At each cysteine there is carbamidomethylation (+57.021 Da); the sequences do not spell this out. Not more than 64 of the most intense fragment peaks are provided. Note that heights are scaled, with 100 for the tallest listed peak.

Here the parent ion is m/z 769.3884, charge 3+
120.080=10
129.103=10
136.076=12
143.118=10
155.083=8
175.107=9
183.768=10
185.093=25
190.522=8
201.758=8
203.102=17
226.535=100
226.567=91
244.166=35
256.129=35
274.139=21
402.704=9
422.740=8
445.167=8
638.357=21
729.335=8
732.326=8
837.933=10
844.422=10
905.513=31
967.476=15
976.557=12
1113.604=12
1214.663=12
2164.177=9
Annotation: y2 +PK = 244.166, y6 = 638.357, y9 +PGL = 905.513, y10 +A = 976.557, y11 +H = 1113.604, y12 +T = 1214.663, y16++ = 837.933, b2 +TT = 203.102, b3 +A = 274.139, b19++ = 967.476, y1-H2O = 129.103, b2-H2O = 185.093, b3-H2O = 256.129, a2 = 175.107, internal PG = 155.083
Possible peptides:
#1 TTAVCVMETVTHAPGLPAPEPK | 0.90
Elemental formula: C100H164N26O32S2
Calculated mass: 2305.1446 Da
Mass error: -0.5 ppm
From protein: CBS-domain-containing protein (FOMPIDRAFT_1024352, S8E6X9)
Neutral mass: 2305.143 Da

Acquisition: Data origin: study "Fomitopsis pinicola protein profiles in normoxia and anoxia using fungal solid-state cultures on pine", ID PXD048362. The sample was taken from Fomitopsis pinicola. Peptides were produced with trypsin as the protease. Source instrument: Orbitrap Exploris 480.